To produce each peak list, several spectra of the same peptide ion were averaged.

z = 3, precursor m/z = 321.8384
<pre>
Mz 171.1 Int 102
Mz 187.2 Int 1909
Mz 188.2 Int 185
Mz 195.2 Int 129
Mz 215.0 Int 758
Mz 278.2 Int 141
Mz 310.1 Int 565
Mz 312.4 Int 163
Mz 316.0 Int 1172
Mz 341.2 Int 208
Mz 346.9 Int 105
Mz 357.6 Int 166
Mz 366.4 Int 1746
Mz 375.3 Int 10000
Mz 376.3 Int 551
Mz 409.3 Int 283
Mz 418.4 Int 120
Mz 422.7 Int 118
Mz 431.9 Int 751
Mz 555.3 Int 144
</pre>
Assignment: TIGHVDHGK (99%)
Molecular formula: C41H66N14O13 | Theoretical neutral mass: 962.4934 Da
Peak assignments: 187.2 -> a2 or y2-NH3, 215.0 -> b2, 316.0 -> parent-H2O+++, 341.2 -> y3, 366.4 -> y7-H2O++, 375.3 -> y7++, 431.9 -> y8++

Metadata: The biological material was derived from Escherichia coli. Fragmentation | CID. Low-resolution MS/MS; allow 0.5 m/z on fragment masses.